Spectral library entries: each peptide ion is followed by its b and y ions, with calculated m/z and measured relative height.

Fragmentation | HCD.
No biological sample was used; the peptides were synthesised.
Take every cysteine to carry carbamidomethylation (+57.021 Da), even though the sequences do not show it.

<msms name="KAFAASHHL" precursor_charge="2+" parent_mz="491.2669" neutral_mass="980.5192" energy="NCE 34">
<peak_mz>132.102 200.139 247.130 269.161 347.208 357.190 391.701 406.220 418.245 425.720 489.282 493.252 564.289 576.314 635.326 713.373 782.394 853.432</peak_mz>
<y>111 222 28 999 83 28 55 222 166 222 55 166 194 55 333 472 472 527</y>
<annotation>"y1" "b2" "y4++" "y2" "b3" "b7++" "y7++" "y3" "b4" "b8++" "b5" "y4" "y5" "b6" "y6" "b7" "y7" "y8"</annotation>
</msms>

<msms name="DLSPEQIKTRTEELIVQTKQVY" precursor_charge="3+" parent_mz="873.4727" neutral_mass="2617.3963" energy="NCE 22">
<peak_mz>877.470 927.004 1105.605</peak_mz>
<y>999 500 500</y>
<annotation>"b15++" "b16++" "b19++"</annotation>
</msms>

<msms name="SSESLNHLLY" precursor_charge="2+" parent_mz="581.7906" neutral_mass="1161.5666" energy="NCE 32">
<peak_mz>175.071 182.081 295.165 304.114 378.170 391.146 434.712 491.254 504.230 545.308 618.273 659.351 755.332 772.435 859.467 868.416 981.500 988.510 1075.542</peak_mz>
<y>529 999 230 110 100 70 50 10 20 130 30 150 529 90 420 799 430 240 30</y>
<annotation>"b2" "y1" "y2" "b3" "b7++" "b4" "b8++" "b9++" "b5" "y4" "b6" "y5" "b7" "y6" "y7" "b8" "b9" "y8" "y9"</annotation>
</msms>

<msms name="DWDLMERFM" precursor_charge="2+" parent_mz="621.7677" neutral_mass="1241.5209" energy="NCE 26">
<peak_mz>150.058 297.127 302.114 417.140 453.228 473.708 530.225 564.254 582.270 661.265 713.311 790.308 826.395 941.422 946.409 1093.477</peak_mz>
<y>60 90 390 599 120 50 140 30 350 40 649 10 370 999 130 90</y>
<annotation>"y1" "y2" "b2" "b3" "y3" "b7++" "b4" "y8++" "y4" "b5" "y5" "b6" "y6" "y7" "b7" "b8"</annotation>
</msms>

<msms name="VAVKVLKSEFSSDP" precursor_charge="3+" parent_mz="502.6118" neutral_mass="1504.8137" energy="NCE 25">
<peak_mz>116.071 171.113 231.098 270.181 398.276 497.345 551.337 594.853 610.429 638.369 695.882 738.524</peak_mz>
<y>899 80 110 30 30 60 20 20 80 40 999 10</y>
<annotation>"y1" "b2" "y2" "b3" "b4" "b5" "b10++" "b11++" "b6" "b12++" "b13++" "b7"</annotation>
</msms>

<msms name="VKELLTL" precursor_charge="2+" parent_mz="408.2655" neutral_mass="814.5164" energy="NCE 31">
<peak_mz>132.102 228.171 233.150 342.718 357.213 470.297 583.381 684.429 716.455</peak_mz>
<y>999 200 719 30 230 220 200 60 160</y>
<annotation>"y1" "b2" "y2" "b6++" "b3" "b4" "b5" "b6" "y6"</annotation>
</msms>

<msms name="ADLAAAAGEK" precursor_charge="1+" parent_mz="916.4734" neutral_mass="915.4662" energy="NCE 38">
<peak_mz>147.113 187.071 276.155 300.155 333.177 371.193 404.214 442.230 475.251 513.267 546.288 584.304 617.325 730.409</peak_mz>
<y>340 180 110 999 519 669 579 440 340 170 210 20 70 50</y>
<annotation>"y1" "b2" "y2" "b3" "y3" "b4" "y4" "b5" "y5" "b6" "y6" "b7" "y7" "y8"</annotation>
</msms>

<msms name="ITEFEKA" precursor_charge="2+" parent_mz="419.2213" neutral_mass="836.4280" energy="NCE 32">
<peak_mz>215.139 218.150 347.193 494.261 623.304 724.351</peak_mz>
<y>333 999 240 500 296 777</y>
<annotation>"b2" "y2" "y3" "y4" "y5" "y6"</annotation>
</msms>